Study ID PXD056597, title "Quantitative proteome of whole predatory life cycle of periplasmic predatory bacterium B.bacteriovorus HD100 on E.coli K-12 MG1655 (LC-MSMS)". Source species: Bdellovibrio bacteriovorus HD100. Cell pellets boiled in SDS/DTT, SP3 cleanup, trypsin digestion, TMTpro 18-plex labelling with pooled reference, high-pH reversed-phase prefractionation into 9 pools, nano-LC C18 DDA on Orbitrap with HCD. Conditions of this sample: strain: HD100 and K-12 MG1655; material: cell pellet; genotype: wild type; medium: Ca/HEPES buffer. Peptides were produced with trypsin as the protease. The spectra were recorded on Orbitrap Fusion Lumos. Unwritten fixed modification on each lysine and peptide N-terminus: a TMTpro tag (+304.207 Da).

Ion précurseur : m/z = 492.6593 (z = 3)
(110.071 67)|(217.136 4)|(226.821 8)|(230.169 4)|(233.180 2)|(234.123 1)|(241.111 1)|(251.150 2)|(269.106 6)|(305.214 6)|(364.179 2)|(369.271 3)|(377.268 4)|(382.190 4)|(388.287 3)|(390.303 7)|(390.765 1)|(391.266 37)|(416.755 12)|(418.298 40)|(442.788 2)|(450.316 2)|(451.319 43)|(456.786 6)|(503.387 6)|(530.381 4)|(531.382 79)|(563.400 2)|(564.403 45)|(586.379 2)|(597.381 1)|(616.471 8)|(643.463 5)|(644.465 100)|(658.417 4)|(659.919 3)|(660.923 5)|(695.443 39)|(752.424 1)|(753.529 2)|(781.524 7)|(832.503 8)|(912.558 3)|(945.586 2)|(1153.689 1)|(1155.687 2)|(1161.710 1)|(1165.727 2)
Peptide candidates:
1. LIIHMIK | almost certain, 99%
Modifications: only the fixed ones
Elemental formula: C57[13C]14H124N12[15N]4O14S
Calculated mass: 1474.9555 Da
Intensity explained: 88%
Backbone bonds with an ion: 6 of 6
From protein: histidine kinase (B9G79_07180, A0A1Z3N7E7)
Protein positions: 298-304
Protein's organism: Bdellovibrio bacteriovorus
Measured neutral mass: 1474.956 Da
Order taken from the database: none
Explained peaks: 110.07 imm(H); 241.11 int HM-CO; 251.15 int IH; 269.11 int HM; 305.21 cleaved tag; 382.19 int IHM; 390.30 a1; 391.27 b4++; 416.76 y4++; 418.30 b1; 451.32 y1; 456.79 b5++; 503.39 a2; 531.38 b2; 564.40 y2; 616.47 a3; 644.47 b3; 695.44 y3; 753.53 a4; 781.52 b4; 832.50 y4; 912.56 b5; 945.59 y5